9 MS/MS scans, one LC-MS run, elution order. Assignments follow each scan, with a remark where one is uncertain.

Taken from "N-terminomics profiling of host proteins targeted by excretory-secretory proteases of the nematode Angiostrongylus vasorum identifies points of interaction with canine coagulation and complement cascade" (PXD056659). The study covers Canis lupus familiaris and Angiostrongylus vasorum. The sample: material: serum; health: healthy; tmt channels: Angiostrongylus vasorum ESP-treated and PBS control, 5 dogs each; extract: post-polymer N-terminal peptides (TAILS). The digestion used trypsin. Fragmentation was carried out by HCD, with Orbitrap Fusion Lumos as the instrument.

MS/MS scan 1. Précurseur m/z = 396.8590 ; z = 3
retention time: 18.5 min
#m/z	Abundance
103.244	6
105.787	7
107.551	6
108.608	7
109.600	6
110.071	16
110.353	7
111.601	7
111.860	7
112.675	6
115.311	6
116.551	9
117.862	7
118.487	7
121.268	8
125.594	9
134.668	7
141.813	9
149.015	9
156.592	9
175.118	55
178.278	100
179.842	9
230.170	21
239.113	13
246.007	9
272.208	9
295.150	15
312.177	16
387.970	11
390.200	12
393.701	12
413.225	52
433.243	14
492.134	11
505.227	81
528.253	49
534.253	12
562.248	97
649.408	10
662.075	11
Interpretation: (tmt)-C(cam)DGVDTHR - 99%
Peptide ends: one end was not made by the enzyme
Fragment annotation: 562.248 [b3]; 505.227 [b2]; 175.118 [y1]; 413.225 [y3]; 528.253 [y4]; 230.170 [whole tag]; 312.177 [y2]; 110.071 [Imm-H]; 295.150 [y2-NH3]; 239.113 [TH internal]; 534.253 [a3]; 390.200 [b1]; 156.592 [y2^2]

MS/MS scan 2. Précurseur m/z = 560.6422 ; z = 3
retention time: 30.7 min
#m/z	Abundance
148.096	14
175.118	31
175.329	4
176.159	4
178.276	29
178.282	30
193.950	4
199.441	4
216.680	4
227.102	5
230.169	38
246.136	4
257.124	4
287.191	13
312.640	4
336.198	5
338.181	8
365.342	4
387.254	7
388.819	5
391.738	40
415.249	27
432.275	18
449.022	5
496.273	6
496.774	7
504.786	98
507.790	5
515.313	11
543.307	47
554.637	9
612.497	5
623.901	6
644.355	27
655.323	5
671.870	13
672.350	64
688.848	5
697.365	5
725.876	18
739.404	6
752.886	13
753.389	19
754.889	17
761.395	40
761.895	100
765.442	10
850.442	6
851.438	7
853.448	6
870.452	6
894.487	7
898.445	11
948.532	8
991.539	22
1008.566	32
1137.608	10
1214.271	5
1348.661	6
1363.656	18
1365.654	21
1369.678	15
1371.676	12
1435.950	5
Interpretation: (tmt)-GQQEPESK(tmt)YR - 99%
Peptide ends: one end was not made by the enzyme
Fragment annotation: 504.786 [y6^2]; 672.350 [b4]; 543.307 [b3]; 391.738 [y4^2]; 230.169 [whole tag]; 1008.566 [y6]; 175.118 [y1]; 415.249 [b2]; 644.355 [a4]; 991.539 [y6-NH3]; 671.870 [b8^2]; 287.191 [b1]; 898.445 [b6]; 515.313 [a3]; 765.442 [y4-NH3]; 1137.608 [y7]; 554.637 [precursor-H2O^3]; 338.181 [y2]; 387.254 [a2]; 496.774 [y6-NH3^2 M+1]; 894.487 [y5-NH3]; 496.273 [y6-NH3^2]; 870.452 [a6]; 688.848 [y9-NH3^2]; 697.365 [y9^2]; 655.323 [b4-NH3]; 227.102 [EP internal]; 257.124 [QQ internal]

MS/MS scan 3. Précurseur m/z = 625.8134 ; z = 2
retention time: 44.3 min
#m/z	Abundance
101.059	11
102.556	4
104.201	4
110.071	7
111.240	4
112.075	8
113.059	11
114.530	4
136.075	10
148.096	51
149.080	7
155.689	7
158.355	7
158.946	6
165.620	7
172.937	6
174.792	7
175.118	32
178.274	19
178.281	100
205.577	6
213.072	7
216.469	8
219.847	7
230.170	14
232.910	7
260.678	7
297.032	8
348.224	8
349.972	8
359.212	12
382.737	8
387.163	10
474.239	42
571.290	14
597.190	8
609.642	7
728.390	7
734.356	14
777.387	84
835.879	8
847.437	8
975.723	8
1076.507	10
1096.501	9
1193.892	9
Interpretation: (tmt)-EDPYLNDR - 99%
Peptide ends: one end was not made by the enzyme
Fragment annotation: 777.387 [y6]; 474.239 [b2]; 175.118 [y1]; 571.290 [b3]; 230.170 [whole tag]; 734.356 [b4]; 359.212 [b1]; 136.075 [Imm-Y]; 387.163 [y3-NH3]; 1076.507 [b7]; 847.437 [b5]

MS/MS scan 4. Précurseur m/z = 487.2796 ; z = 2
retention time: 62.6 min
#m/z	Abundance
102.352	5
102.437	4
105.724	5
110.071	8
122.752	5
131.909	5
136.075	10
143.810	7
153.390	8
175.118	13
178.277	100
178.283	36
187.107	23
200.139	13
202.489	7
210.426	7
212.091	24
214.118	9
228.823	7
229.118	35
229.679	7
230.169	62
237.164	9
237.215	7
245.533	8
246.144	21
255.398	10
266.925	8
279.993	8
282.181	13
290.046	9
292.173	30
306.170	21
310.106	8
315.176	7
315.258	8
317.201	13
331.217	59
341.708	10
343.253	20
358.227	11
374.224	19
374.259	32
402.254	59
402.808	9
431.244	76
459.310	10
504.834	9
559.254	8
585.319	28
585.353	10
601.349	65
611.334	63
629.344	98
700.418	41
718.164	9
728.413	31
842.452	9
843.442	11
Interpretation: (tmt)-SGGPTVNL - 98%
Peptide ends: one end was not made by the enzyme
Fragment annotation: 629.344 [b5]; 431.244 [b3]; 601.349 [a5]; 611.334 [b5-H2O]; 230.169 [whole tag]; 700.418 [a6]; 229.118 [y2-NH3]; 728.413 [b6]; 246.144 [y2]; 374.224 [b2]; 317.201 [b1]; 842.452 [b7]

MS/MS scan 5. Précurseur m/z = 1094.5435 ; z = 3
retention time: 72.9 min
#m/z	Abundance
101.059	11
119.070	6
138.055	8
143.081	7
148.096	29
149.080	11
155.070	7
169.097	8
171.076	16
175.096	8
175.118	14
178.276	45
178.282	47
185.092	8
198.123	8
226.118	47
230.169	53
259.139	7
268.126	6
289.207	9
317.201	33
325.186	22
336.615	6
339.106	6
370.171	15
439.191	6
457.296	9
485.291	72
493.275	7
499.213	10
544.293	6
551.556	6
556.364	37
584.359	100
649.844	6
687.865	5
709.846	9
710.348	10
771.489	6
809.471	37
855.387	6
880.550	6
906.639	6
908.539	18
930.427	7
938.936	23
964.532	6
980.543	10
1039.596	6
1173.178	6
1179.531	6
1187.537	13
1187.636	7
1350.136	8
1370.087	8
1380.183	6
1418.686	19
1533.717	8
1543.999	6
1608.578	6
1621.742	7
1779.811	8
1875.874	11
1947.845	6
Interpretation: (tmt)-SPAVPQVPSGQEPSASDC(cam)MFGNGK(tmt)GYR - 85%; none of these - 15%
Peptide ends: one end was not made by the enzyme
Fragment annotation: 584.359 [b4]; 485.291 [b3]; 230.169 [whole tag]; 809.471 [b6]; 556.364 [a4]; 317.201 [b1]; 325.186 [VPQ internal]; 1418.686 [y10]; 908.539 [b7]; 370.171 [PSGQ internal]; 175.118 [y1]; 1187.537 [y20^2]; 1875.874 [y15]; 980.543 [y7]; 710.348 [y10^2 M+1]; 499.213 [PSGQE internal]; 289.207 [a1]; 709.846 [y10^2]; 457.296 [a3]; 1533.717 [y11]; 493.275 [PAVPQ internal]

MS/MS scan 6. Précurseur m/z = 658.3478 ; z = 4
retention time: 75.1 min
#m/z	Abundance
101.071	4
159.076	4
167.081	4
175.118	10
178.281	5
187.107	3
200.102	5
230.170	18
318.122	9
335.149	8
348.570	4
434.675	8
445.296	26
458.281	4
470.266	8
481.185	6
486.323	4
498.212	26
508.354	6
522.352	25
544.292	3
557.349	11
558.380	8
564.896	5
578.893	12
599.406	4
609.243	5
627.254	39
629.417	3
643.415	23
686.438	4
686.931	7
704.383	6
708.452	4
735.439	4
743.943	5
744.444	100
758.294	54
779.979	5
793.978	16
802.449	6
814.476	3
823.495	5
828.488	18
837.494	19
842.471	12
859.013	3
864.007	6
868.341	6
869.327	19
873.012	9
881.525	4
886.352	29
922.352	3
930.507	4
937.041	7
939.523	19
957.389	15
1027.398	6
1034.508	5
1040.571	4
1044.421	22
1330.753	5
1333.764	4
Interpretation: SK(tmt)IQK(tmt)LESDVSAQMEYC(cam)R - 99%
Fragment annotation: 744.444 [b9^2]; 758.294 [y5]; 627.254 [y4]; 886.352 [y6]; 445.296 [b2]; 498.212 [y3]; 522.352 [b5^2]; 643.415 [b7^2]; 1044.421 [y8]; 869.327 [y6-NH3]; 837.494 [b11^2]; 230.170 [whole tag]; 828.488 [b11-H2O^2]; 793.978 [b10^2]; 957.389 [y7]; 578.893 [b6^2]; 175.118 [y1]; 873.012 [b12^2]; 318.122 [y2-NH3]; 558.380 [b3]; 335.149 [y2]; 434.675 [y6-H2O^2]; 937.041 [b13^2]; 686.931 [b8^2]; 864.007 [b12-H2O^2]; 1027.398 [y8-NH3]; 481.185 [y3-NH3]; 868.341 [y6-H2O]; 200.102 [AQ internal]; 609.243 [y4-H2O]; 486.323 [QK(tmt) internal]; 159.076 [SA internal]; 101.071 [Imm-Q]; 735.439 [b9-H2O^2]; 599.406 [K(tmt)IQ internal]; 348.570 [b5^3]; 686.438 [b4]; 187.107 [VS internal]

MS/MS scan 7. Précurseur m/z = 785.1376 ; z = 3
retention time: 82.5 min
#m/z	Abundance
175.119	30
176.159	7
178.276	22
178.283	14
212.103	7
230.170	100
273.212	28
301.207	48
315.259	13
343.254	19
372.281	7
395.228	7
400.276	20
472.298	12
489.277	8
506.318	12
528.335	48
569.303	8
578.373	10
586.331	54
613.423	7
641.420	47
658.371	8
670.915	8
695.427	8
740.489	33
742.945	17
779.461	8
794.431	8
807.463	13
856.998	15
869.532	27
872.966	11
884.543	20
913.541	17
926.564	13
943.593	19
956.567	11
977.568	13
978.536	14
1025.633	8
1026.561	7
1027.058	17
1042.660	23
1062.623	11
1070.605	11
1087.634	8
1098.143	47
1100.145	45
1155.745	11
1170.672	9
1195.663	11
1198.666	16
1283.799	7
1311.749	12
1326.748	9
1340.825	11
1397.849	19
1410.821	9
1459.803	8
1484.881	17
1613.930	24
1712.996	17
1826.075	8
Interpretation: (tmt)-LENLNIK(tmt)EDGILGPVIR via the M+2 peak - 15%; (tmt)-LENLN(deam)IK(tmt)EDGILGPVIR via the M+1 peak - 10%; none of these - 75%
The extra dalton could be deamidation or an isotope peak.
Fragment annotation, taking the likeliest candidate: 230.170 [whole tag]; 586.331 [b3]; 175.119 [y1]; 343.254 [b1]; 315.259 [a1]; 926.564 [b6]; 472.298 [b2]; 569.303 [b3-NH3]; 1283.799 [b7]

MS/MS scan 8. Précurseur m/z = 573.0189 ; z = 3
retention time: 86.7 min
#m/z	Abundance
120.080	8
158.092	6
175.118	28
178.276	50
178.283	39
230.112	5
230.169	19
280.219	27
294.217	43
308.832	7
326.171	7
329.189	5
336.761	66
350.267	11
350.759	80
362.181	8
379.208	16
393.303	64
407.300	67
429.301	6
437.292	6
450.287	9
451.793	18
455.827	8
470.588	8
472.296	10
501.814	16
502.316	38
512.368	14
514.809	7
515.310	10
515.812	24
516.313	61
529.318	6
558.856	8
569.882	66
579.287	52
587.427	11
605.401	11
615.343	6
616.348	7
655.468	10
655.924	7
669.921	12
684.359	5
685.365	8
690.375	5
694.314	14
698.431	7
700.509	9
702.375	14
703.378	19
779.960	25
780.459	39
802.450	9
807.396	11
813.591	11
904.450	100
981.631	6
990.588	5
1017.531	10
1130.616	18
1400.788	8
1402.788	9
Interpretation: no peptide assigned

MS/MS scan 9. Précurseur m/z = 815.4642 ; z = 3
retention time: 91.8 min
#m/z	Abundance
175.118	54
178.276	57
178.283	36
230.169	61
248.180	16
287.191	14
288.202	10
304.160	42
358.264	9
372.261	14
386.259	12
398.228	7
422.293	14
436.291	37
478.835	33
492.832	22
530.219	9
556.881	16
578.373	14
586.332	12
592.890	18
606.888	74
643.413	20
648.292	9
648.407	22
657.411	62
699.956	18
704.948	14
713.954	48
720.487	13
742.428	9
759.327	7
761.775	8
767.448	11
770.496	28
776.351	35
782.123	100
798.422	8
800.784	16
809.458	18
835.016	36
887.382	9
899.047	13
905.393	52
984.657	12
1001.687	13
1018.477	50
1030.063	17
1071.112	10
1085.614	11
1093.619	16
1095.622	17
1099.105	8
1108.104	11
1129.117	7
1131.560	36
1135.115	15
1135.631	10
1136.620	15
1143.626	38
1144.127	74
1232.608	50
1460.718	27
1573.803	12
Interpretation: (tmt)-GVK(tmt)QIK(succ)TLIEQTNEER - 90%
Fragment annotation: 606.888 [b6^2]; 657.411 [b7^2]; 230.169 [whole tag]; 175.118 [y1]; 905.393 [y7]; 1232.608 [y10]; 1018.477 [y8]; 713.954 [b8^2]; 304.160 [y2]; 436.291 [b4^2]; 835.016 [b10^2]; 1131.560 [y9]; 776.351 [y6]; 770.496 [b9^2]; 1460.718 [y11]; 648.407 [b7-H2O^2]; 492.832 [b5^2]; 809.458 [precursor-H2O^3]; 1030.063 [y14^2]; 372.261 [b3^2]; 287.191 [b1]; 704.948 [b8-H2O^2]; 899.047 [b11^2]; 1573.803 [y12]; 984.657 [b5]; 386.259 [b2]; 1135.631 [b15^2]; 1071.112 [b14^2]; 530.219 [y4-NH3]; 648.292 [y5]; 358.264 [a2]; 887.382 [y7-H2O]; 759.327 [y6-NH3]